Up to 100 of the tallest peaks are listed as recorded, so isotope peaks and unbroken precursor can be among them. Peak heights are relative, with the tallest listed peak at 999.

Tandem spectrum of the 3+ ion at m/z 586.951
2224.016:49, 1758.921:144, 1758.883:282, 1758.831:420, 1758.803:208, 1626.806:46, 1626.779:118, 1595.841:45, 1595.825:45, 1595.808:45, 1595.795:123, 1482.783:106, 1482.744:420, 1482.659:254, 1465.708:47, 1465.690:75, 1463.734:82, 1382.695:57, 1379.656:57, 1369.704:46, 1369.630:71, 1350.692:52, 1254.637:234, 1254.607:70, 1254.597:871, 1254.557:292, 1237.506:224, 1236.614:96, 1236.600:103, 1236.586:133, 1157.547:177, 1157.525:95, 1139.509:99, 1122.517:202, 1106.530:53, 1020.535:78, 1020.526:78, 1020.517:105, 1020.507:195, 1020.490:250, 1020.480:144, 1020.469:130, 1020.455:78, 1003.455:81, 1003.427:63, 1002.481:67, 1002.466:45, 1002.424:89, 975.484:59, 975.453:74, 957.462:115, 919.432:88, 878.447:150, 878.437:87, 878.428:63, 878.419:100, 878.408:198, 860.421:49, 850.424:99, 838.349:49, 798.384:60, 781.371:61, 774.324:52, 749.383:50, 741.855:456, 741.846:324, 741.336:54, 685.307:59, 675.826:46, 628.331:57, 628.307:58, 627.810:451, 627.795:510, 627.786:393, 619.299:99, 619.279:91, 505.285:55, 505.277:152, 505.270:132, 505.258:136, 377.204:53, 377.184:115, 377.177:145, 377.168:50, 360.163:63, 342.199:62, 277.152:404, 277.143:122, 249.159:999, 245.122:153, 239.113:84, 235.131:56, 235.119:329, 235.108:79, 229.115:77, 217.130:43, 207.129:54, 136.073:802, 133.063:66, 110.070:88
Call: YLIDPHTQREEPFN
How sure: 0.99
Other candidates: -
Bonds covered: 9 of 13
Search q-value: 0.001
Protein match: Carbohydrate sulfotransferase 11 (CHST11, Q9NPF2)
Position in protein: 243-256
Organism: Homo sapiens
Observed mass: 1757.831 Da
Ion assignments: 110.070 (imm. H), 133.063 (y1), 136.073 (imm. Y), 207.129 (internal-PH-CO), 229.115 (internal-ID), 235.119 (internal-PH), 239.113 (internal-HT), 249.159 (a2), 277.152 (b2), 342.199 (internal-LID), 360.163 (y3-NH3), 377.184 (y3), 505.270 (b4), 619.279 (y10-NH3++), 627.795 (y10++), 628.307 (y10++ iso1), 685.307 (y11++), 741.855 (y12++), 774.324 (y6-NH3), 798.384 (y13++), 919.432 (y7), 1002.466 (y8-H2O), 1003.455 (y8-NH3), 1020.480 (y8), 1139.509 (y9-H2O), 1157.525 (y9), 1236.586 (y10-H2O), 1236.600 (b10-NH3), 1254.597 (y10), 1369.630 (y11), 1382.695 (b11), 1465.690 (y12-NH3), 1482.659 (y12), 1595.795 (y13), 1626.779 (b13), 1758.831 (parent)

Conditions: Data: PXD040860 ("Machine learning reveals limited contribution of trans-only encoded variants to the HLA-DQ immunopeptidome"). Origin (species): Homo sapiens. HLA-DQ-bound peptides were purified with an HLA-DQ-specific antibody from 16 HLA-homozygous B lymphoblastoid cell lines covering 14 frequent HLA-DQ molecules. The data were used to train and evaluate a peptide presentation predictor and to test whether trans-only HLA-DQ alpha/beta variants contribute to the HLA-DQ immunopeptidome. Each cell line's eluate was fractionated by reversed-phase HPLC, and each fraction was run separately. Sample details: run type: fraction series; strain: IHW09093; material: HLA-homozygous B lymphoblastoid cells; medium: RPMI with 15% fetal bovine serum and sodium pyruvate; extract: HLA-DQ-bound peptides (SPVL3 antibody affinity eluate); fraction: RP-HPLC fraction 20. Was there a digestion step? No, the peptides were measured without protease treatment. Mass spectrometer: TripleTOF 5600.